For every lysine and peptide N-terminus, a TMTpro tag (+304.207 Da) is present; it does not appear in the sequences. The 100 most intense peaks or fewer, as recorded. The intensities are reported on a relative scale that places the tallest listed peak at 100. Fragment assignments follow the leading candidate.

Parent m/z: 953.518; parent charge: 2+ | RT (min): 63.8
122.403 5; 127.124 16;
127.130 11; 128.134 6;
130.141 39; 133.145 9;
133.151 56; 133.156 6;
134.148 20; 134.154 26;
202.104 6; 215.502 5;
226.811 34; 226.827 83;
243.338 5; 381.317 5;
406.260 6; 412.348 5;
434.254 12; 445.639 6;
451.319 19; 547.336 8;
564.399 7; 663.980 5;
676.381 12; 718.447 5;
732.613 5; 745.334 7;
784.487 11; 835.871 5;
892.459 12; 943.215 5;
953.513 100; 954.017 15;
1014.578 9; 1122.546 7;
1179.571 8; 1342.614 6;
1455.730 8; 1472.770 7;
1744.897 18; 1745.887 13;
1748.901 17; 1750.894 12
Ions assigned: 451.319: y1; 564.399: y2; 784.487: y4; 1014.578: y6; 1472.770: y10; 434.254: b1; 547.336: b2; 676.381: b3; 892.459: b5; 1122.546: b7; 1179.571: b8; 1342.614: b9; 1455.730: b10; 406.260: a1; 953.513: parent++; 127.124: reporter; 127.130: reporter; 128.134: reporter; 130.141: reporter; 133.145: reporter; 133.151: reporter; 133.156: reporter; 134.148: reporter; 134.154: reporter; 954.017: parent++ iso1
Top hit: EIETDTEGYLK - almost certain, 99%
Calculated monoisotopic mass: 1905.0228 Da | Matched intensity: 64% | Backbone bonds with an ion: 8 of 10 | Precursor neutral mass: 1905.021 Da | Residues the ladder does not order: T4-D5, T6-E7

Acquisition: Peptides were generated by digestion with trypsin. Mass spectrometer used: Orbitrap Fusion Lumos.